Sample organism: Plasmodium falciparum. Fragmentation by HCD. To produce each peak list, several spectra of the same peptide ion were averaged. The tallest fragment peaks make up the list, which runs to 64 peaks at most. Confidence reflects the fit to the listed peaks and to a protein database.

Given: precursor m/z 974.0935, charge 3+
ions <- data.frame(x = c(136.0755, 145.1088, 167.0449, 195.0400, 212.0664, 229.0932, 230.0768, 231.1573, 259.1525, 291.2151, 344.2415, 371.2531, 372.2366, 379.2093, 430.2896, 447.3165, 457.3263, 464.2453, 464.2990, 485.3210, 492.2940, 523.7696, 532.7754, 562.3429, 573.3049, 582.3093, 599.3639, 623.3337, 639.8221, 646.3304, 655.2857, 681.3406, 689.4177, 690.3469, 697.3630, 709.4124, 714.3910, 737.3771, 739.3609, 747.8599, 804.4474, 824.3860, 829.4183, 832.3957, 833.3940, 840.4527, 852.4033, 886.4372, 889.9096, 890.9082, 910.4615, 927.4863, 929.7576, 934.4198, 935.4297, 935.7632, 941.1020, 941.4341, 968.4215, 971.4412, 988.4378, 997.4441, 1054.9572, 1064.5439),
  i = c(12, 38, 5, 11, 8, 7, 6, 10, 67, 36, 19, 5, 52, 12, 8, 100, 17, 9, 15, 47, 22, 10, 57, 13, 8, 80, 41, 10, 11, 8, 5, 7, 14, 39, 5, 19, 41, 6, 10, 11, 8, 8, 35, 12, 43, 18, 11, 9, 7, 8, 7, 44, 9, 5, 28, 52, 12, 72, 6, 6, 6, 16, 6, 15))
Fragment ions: y1 = 291.2151, y2 = 447.3165, y3 = 562.3429, y4 = 709.4124, y5 = 840.4527, y6 = 927.4863, y6^2 = 464.2453, y7 = 1064.5439, y7^2 = 532.7754, y8^2 = 582.3093, y9^2 = 639.8221, y10^2 = 690.3469, y11^2 = 747.8599, y13^2 = 833.3940, y14^2 = 890.9082, y15^2 = 934.4198, b1 = 259.1525, b2 = 372.2366, b3 = 485.3210, b4 = 599.3639, b5 = 714.3910, b6 = 829.4183, b7 = 886.4372, y2-NH3 = 430.2896, y6-NH3 = 910.4615, y7-H2O^2 = 523.7696, y8-H2O^2 = 573.3049, y10-H2O^2 = 681.3406, y13-H2O^2 = 824.3860, y17-H3PO4^2 = 997.4441, y18-H3PO4^2 = 1054.9572, b5-NH3 = 697.3630, a1 = 231.1573, a2 = 344.2415, a3 = 457.3263, prec-H3PO4^3 = 941.4341, prec-NH3^3 = 968.4215, internal-ND = 230.0768, tag ion = 145.1088
Peptide matches:
* (+144.10)-NILNDDGS(+79.97)SDGNDTDVHSMFDRK(+144.10), favoured, 70%
* (+144.10)-NILNDDGSS(+79.97)DGNDTDVHSMFDRK(+144.10), outside chance, 30%
These differ only in where the modification sits.